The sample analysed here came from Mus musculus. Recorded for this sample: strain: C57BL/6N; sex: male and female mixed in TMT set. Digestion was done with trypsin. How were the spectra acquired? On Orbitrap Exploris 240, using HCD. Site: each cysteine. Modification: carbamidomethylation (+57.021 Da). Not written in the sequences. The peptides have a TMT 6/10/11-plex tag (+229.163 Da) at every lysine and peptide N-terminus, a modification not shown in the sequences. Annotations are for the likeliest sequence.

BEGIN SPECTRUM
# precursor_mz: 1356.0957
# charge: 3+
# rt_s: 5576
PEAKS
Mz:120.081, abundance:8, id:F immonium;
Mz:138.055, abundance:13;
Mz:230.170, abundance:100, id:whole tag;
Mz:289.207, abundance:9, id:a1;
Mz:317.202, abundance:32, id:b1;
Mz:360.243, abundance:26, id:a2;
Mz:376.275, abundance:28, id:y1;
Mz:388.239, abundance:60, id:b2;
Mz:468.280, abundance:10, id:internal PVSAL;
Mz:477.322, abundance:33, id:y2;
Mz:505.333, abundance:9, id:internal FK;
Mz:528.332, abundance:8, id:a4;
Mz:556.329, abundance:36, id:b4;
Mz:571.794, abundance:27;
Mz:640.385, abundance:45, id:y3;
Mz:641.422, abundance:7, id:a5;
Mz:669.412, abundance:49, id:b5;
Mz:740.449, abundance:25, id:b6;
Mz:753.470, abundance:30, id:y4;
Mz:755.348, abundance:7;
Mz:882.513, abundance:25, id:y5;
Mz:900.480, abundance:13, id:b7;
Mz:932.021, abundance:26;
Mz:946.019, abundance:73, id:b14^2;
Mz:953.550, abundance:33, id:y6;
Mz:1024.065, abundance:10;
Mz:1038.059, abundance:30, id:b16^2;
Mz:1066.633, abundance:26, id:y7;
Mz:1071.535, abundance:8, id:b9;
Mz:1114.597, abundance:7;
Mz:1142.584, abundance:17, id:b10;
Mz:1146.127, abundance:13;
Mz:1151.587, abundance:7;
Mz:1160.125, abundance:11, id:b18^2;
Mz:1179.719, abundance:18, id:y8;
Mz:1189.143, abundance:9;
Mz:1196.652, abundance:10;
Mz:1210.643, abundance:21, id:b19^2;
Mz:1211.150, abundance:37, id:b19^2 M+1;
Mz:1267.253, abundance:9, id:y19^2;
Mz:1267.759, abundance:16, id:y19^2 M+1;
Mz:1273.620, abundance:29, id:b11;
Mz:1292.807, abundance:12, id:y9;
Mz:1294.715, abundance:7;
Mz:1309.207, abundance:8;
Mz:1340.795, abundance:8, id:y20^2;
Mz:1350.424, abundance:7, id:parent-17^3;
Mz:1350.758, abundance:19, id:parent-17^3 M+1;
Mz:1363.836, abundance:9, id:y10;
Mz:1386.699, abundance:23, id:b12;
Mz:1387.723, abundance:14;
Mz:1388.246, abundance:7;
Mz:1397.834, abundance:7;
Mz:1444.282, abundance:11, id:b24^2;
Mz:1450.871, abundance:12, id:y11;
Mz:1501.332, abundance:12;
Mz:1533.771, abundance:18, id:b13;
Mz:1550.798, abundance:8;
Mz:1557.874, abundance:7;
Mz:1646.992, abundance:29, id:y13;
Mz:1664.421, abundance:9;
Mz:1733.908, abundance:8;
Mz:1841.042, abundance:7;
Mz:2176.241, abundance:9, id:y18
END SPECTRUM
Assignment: SAPALACGNAMIFKPSPFTPVSALLLAEIYTK (prob. 0.99)
Elemental formula: C180[13C]12H308N39[15N]3O49S2 | Explained intensity: 82% | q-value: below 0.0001 | Source protein: 4-trimethylaminobutyraldehyde dehydrogenase (Aldh9a1, Q9JLJ2) | Residues: 167-198 | Species: Mus musculus | Measured neutral mass: 4065.265 Da | Order not fixed by the main ion series: P3-A4, G8-N9, P15-S16, P17-F18, P20-V21